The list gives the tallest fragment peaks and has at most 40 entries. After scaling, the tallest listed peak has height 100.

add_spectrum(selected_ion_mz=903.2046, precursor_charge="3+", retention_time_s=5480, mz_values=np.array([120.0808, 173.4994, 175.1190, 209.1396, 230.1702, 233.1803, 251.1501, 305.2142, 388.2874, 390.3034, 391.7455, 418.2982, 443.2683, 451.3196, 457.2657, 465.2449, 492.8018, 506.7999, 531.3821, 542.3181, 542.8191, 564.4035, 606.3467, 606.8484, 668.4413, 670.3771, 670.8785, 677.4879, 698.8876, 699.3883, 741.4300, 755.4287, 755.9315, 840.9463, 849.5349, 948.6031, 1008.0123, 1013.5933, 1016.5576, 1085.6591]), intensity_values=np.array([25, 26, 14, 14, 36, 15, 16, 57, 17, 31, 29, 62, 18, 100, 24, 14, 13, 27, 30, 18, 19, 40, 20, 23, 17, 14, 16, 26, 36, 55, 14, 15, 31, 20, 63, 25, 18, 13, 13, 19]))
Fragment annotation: 251.15 int LH | 305.21 intact tag | 390.30 a1 | 391.75 b5^2 | 418.30 b1 | 451.32 y1 | 457.27 b6^2 | 506.80 b7^2 | 531.38 b2 | 542.32 b8^2 | 542.82 b8^2 13C | 564.40 y2 | 606.35 b9^2 | 606.85 b9^2 13C | 668.44 b3 | 670.38 b10^2 | 670.88 b10^2 13C | 677.49 y3 | 698.89 b11^2 | 699.39 b11^2 13C | 755.43 b12^2 | 849.53 y5 | 948.60 y6 | 1085.66 y7
Best candidate: [TMTpro]-ILHGGMVAQQGLLHVGDIIK[TMTpro] (almost certain)
Modifications: a TMTpro tag on the N-terminus and a TMTpro tag on K20
Calculated monoisotopic mass: 2706.5864 Da
Bonds covered: 17 of 19
Precursor neutral mass: 2706.592 Da
Order not fixed by the main ion series: G16-D17

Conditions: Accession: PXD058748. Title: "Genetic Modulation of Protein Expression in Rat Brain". The sample analysed here came from Rattus norvegicus. Sample conditions: material: whole brain. The digest was prepared with trypsin. The spectra come from Orbitrap Fusion, and fragmentation was by HCD.